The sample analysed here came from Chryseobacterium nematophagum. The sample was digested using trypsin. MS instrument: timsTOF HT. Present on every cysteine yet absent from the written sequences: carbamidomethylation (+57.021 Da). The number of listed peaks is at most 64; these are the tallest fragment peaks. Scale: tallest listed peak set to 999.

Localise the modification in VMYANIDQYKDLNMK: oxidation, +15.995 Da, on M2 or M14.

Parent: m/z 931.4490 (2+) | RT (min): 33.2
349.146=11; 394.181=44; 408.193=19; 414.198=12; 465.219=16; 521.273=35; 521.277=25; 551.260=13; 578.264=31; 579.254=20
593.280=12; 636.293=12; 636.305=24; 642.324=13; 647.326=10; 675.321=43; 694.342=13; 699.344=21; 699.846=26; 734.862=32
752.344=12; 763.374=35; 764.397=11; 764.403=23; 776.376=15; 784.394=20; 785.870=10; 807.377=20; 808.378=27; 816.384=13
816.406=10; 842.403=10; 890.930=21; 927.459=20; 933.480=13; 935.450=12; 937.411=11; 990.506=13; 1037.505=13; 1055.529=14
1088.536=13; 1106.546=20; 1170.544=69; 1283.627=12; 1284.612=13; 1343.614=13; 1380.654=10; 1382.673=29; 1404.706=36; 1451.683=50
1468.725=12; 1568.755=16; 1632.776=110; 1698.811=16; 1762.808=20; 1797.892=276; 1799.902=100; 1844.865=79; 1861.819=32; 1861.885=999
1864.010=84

Site = M14; peptide = VMYANIDQYKDLNM(+15.99)K. The observation of b3 at 394.181, y12(2+) at 734.862 and y9 at 1170.544 is consistent with M14 and inconsistent with M2.

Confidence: almost certain, 99%
Peaks accounted for:
m/z 408.193: y3
m/z 521.277: y4
m/z 636.305: y5
m/z 764.397: y6
m/z 927.459: y7
m/z 1055.529: y8
m/z 1170.544: y9
m/z 1283.627: y10
m/z 642.324: y10(2+)
m/z 699.344: y11(2+)
m/z 1468.725: y12
m/z 734.862: y12(2+)
m/z 816.384: y13(2+)
m/z 1762.808: y14
m/z 394.181: b3
m/z 465.219: b4
m/z 579.254: b5
m/z 807.377: b7
m/z 1568.755: b13
m/z 1037.505: y8-H2O
m/z 1106.546: y9-CH4SO
m/z 1380.654: y11-NH3
m/z 1451.683: y12-NH3
m/z 784.394: y13-CH4SO(2+)
m/z 675.321: b6-NH3
m/z 776.376: b13-NH3(2+)
m/z 1861.885: p
m/z 699.846: y11(2+) M+1